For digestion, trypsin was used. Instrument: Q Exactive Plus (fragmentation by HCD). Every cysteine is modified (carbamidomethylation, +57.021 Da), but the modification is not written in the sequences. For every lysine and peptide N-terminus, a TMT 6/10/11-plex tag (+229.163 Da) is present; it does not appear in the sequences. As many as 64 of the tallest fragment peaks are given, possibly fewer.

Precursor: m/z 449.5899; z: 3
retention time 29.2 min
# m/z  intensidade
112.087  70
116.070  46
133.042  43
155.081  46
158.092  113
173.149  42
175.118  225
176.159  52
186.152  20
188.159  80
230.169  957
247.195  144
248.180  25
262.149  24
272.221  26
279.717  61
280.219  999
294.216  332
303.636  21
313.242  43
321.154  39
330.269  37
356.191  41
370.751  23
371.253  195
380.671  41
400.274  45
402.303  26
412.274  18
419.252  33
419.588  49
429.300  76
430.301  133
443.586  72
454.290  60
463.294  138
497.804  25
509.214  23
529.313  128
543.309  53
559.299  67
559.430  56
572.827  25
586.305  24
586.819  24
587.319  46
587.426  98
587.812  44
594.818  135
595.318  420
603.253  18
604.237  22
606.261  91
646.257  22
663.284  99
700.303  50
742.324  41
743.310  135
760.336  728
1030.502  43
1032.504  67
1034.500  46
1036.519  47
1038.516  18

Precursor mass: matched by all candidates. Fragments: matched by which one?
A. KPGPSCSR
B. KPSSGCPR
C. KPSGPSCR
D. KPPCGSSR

KPGPSCSR, option A.

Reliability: 99%
Marked peaks: y1 175.118, y2 262.149, y4 509.214, y5 606.261, y5²⁺ 303.636, y6 663.284, y7 760.336, y7²⁺ 380.671, b1 587.426, b1²⁺ 294.216, b3²⁺ 371.253, b5²⁺ 463.294, b6²⁺ 543.309, b7²⁺ 586.819, y1-NH3 158.092, y6-NH3 646.257, y7-H2O 742.324, y7-NH3 743.310, b5-H2O²⁺ 454.290, a1 559.430, parent-H2O³⁺ 443.586, imm. R-NH3 112.087, imm. C(cam) 133.042, intact tag 230.169